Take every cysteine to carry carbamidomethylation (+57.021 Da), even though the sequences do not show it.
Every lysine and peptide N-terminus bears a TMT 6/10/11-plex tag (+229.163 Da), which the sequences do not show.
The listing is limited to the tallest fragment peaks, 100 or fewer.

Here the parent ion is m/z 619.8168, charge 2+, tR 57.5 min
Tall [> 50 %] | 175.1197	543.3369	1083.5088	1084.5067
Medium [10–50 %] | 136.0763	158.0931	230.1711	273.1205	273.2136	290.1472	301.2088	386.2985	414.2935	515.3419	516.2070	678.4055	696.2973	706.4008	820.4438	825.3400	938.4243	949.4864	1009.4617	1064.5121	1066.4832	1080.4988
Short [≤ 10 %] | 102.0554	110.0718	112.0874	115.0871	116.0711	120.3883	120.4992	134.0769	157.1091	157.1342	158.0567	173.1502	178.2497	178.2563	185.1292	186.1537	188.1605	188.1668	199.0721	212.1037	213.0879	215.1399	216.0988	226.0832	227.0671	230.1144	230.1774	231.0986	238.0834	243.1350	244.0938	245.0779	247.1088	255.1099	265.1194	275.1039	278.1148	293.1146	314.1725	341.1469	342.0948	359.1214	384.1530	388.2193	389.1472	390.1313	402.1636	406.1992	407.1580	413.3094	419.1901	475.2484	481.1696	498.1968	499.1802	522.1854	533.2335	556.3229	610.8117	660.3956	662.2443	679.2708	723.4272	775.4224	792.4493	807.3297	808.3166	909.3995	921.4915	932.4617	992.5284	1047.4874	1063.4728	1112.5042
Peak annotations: y1+ (175.12), y2+ (290.15), y3+ (419.19), y4+ (533.23), y5+ (696.30), y6+ (825.34), y7+ (938.42), b1+ (301.21), b2+ (414.29), b3+ (543.34), b4+ (706.40), b5+ (820.44), b6+ (949.49), b7+ (1064.51), y1-H2O+ (157.11), y1-NH3+ (158.09), y2-NH3+ (273.12), y3-NH3+ (402.16), y4-NH3+ (516.21), y5-NH3+ (679.27), y6-H2O+ (807.33), y6-NH3+ (808.32), b6-NH3+ (932.46), b7-NH3+ (1047.49), a1+ (273.21), a2+ (386.30), a3+ (515.34), a4+ (678.41), a5+ (792.45), a6+ (921.49), prec-H2O++ (610.81), IE-CO internal (215.14), NE-CO internal (216.10), NE-H2O internal (226.08), ED-H2O internal (227.07), IE internal (243.14), NE internal (244.09), ED internal (245.08), EY-CO internal (265.12), EY-H2O internal (275.10), YN internal (278.11), EY internal (293.11), NED internal (359.12), EYN-H2O internal (389.15), IEY internal (406.20), EYN internal (407.16), YNED internal (522.19), immonium E (102.06), immonium R-NH3 (112.09), immonium Y (136.08), whole tag (230.17)
Peptide call: AIEYNEDR
Confidence: 0.99
Theoretical neutral mass: 1237.6142 Da
Error: +3.9 ppm
Share of listed intensity explained: 68%
Bonds covered: 7 of 7
Protein: nitrite reductase (cytochrome; ammonia-forming) (Dhaf_4234, B8FUH1)
Location: 83-90
Observed mass: 1237.619 Da
Termini: one end was not made by the enzyme
Residues whose order the peaks leave open: none

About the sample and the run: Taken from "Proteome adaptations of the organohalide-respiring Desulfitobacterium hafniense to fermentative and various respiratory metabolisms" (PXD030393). The material is from Desulfitobacterium hafniense DCB-2. Recorded for this sample: strain: DCB-2; material: cells; extract: OFF-Gel peptide fraction; fraction: 01. Digestion protease: trypsin. Recorded with HCD fragmentation (instrument: Orbitrap Fusion Lumos).